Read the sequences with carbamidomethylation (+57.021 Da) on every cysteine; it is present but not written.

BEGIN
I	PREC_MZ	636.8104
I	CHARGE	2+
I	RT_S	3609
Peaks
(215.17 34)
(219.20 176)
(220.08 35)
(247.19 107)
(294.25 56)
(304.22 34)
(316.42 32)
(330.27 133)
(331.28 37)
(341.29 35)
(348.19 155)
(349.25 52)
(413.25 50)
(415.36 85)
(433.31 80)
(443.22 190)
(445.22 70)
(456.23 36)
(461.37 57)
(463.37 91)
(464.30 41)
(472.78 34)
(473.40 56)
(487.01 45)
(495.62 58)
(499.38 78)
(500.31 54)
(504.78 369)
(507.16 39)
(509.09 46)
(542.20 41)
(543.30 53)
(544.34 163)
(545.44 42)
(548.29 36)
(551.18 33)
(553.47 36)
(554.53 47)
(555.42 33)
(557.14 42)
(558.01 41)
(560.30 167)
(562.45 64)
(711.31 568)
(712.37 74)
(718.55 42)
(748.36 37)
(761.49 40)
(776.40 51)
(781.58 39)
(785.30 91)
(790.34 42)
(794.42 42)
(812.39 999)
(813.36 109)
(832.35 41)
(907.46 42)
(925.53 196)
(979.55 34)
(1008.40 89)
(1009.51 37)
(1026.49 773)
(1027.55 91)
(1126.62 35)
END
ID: FVTLTSSNEM[Oxidation]K
Estimated probability: 0.99
Next best: none
Elemental formula: C54H89N13O20S
Error: -0.4 ppm
Matched intensity: 70%
Backbone bonds with an ion: 6 of 10
Order taken from the database: F1-V2, S6-E9
Assignments: 812.39: y7, 1026.49: y9, 711.31: y6, 504.78: y9-H2O++, 925.53: y8, 443.22: b4-H2O, 219.20: a2, 544.34: b5-H2O, 348.19: b3, 330.27: b3-H2O, 813.36: y7 13C, 247.19: b2, 463.37: y8++, 1027.55: y9 13C, 433.31: a4, 712.37: y6 13C, 562.45: b5, 461.37: b4, 294.25: y2, 545.44: b5-H2O 13C, 907.46: y8-H2O, 794.42: y7-H2O, 1126.62: b10, 979.55: b9

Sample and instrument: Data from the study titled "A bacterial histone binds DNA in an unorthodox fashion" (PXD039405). Sample conditions: organism: Bdellovibrio bacteriovorus; material: cells; extract: sucrose gradient top fraction (soluble cytosolic proteins); method: LTQ Orbitrap Velos, CID, 120 min stepped gradient. Protein cleavage by trypsin. Which fragmentation method? CID. Fragment m/z values are accurate only to about 0.5.